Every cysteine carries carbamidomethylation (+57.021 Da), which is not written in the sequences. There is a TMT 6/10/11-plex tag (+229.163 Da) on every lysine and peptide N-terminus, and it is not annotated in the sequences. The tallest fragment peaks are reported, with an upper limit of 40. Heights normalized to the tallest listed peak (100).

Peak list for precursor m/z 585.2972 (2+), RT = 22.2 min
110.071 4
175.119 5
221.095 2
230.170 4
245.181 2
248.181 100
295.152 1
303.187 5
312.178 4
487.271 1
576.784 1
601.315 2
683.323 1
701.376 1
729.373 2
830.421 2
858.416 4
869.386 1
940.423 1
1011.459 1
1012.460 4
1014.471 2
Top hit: AGENQEHR
Confidence: confident
Modifications: only the fixed ones
Molecular formula: C44[13C]4H77N16[15N]O17
Intensity explained: 22%
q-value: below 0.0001
Protein match: Protein LSM14 homolog A (LSM14A, Q8ND56)
Taxon: Homo sapiens
Order not shown by the fragments: G2-E3
Identified fragments: 110.071 -> imm H | 175.119 -> y1 | 230.170 -> whole tag | 295.152 -> y2-17 | 312.178 -> y2 | 487.271 -> b3 | 576.784 -> parent-17^2+ | 601.315 -> b4 | 683.323 -> y5 | 701.376 -> a5 | 729.373 -> b5 | 830.421 -> a6 | 858.416 -> b6 | 869.386 -> y7

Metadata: Sample organism: Homo sapiens. Recorded for this sample: strain: HEK293; material: cell lysate; treatment: anti-myc co-immunoprecipitation (PMP22 bait); extract: anti-myc immunoprecipitate; method: TMT 6-plex, MudPIT LC-MS/MS. Protease: trypsin. The data were collected using HCD fragmentation.